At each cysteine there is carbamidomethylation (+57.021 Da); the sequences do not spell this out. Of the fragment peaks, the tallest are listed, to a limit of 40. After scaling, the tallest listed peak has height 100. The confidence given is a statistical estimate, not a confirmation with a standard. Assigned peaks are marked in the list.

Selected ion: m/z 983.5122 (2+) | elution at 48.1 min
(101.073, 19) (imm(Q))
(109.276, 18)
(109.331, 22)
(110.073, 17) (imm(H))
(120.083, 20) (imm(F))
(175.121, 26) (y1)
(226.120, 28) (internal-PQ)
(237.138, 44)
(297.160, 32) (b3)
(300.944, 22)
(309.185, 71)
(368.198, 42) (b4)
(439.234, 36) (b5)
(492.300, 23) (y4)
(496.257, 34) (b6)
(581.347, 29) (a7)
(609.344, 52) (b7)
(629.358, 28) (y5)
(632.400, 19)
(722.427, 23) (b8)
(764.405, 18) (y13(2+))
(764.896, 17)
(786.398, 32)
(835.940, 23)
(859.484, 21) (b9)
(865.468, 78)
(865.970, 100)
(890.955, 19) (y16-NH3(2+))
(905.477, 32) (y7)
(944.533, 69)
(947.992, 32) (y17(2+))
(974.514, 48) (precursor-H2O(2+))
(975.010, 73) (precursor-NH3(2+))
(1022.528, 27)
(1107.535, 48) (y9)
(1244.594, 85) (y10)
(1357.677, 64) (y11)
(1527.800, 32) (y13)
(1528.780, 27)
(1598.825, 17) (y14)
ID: APQAAGIIHSDFEHGFIR (99%)
Mods: none | Molecular formula: C89H132N26O25 | Theoretical neutral mass: 1964.9857 Da | Bonds covered: 12 of 17 | Source protein: Ribosome-binding ATPase YchF (ychF, A0AAW9KBN5) | Observed mass: 1965.010 Da | Order not shown by the fragments: P2-Q3, S10-D11, F12-E13, G15-I17

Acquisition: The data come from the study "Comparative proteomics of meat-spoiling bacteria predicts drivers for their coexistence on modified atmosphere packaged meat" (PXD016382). Recorded for this sample: material: bacterial cells; medium: meat simulation medium; time: exponential growth phase. Proteins were cut into peptides with trypsin. MS/MS on Q Exactive HF-X, fragmentation by HCD.